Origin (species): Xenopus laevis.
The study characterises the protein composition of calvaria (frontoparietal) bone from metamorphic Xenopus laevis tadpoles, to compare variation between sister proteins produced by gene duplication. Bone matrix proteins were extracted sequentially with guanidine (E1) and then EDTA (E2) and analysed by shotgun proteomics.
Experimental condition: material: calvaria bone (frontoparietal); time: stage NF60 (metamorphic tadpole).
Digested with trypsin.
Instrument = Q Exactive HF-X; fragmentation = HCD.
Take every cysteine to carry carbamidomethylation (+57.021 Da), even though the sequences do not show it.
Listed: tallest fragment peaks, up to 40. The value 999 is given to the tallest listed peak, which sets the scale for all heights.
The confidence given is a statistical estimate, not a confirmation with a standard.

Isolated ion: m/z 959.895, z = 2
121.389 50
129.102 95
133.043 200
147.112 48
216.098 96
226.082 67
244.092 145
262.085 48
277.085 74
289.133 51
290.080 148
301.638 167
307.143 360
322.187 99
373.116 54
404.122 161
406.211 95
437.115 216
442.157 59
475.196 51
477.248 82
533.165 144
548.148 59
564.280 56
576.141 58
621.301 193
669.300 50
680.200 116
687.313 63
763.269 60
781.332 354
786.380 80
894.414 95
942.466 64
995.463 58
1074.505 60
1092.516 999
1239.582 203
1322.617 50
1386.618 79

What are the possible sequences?
NECEM[Oxidation]FPTICGSAVCK, probability 99%

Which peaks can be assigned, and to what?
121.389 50 none
129.102 95 y1-H2O
133.043 200 immonium C(cam)
147.112 48 y1
216.098 96 a2
226.082 67 b2-H2O
244.092 145 b2
262.085 48 int(EC-CO)
277.085 74 int(EM[Oxidation])
289.133 51 y2-H2O
290.080 148 int(EC)
301.638 167 none
307.143 360 y2
322.187 99 none
373.116 54 none
404.122 161 b3
406.211 95 y3
437.115 216 int(CEM[Oxidation])
442.157 59 none
475.196 51 none
477.248 82 y4
533.165 144 b4
548.148 59 none
564.280 56 y5
576.141 58 none
621.301 193 y6
669.300 50 none
680.200 116 b5
687.313 63 none
763.269 60 b6-CH4SO
781.332 354 y7
786.380 80 none
894.414 95 y8
942.466 64 none
995.463 58 y9
1074.505 60 y10-H2O
1092.516 999 y10
1239.582 203 y11
1322.617 50 y12-CH4SO
1386.618 79 y12